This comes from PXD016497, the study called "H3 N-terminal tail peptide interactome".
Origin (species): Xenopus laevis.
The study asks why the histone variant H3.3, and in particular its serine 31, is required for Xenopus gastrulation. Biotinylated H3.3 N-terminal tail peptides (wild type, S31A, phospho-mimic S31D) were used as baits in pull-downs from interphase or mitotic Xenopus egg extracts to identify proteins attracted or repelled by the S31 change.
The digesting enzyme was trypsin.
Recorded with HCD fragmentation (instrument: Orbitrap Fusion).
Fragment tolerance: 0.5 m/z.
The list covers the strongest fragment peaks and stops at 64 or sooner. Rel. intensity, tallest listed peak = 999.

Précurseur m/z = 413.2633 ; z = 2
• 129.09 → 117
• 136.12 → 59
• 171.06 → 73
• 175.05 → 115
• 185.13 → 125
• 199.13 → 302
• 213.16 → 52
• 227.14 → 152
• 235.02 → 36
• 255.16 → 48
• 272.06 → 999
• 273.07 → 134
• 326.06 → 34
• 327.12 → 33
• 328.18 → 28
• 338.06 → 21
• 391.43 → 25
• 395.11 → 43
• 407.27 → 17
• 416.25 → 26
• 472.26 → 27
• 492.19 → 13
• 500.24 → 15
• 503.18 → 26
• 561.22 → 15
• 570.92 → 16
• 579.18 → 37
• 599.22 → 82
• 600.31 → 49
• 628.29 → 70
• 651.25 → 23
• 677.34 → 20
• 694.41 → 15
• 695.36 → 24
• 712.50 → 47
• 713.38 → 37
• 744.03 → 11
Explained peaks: 175.05: y1, 272.06: y2, 599.22: y5, 712.50: y6, 227.14: b2, 326.06: b3, 651.25: b6, 255.16: y2-NH3, 695.36: y6-NH3, 199.13: a2
Sequence: LLVIDPR - confident, 98%
Modified residues: none; Formula: C38H68N10O10; Calculated monoisotopic mass: 824.5120 Da; Taxon: Xenopus laevis; Neutral mass: 824.512 Da; Stretches of unproven order: I4-D5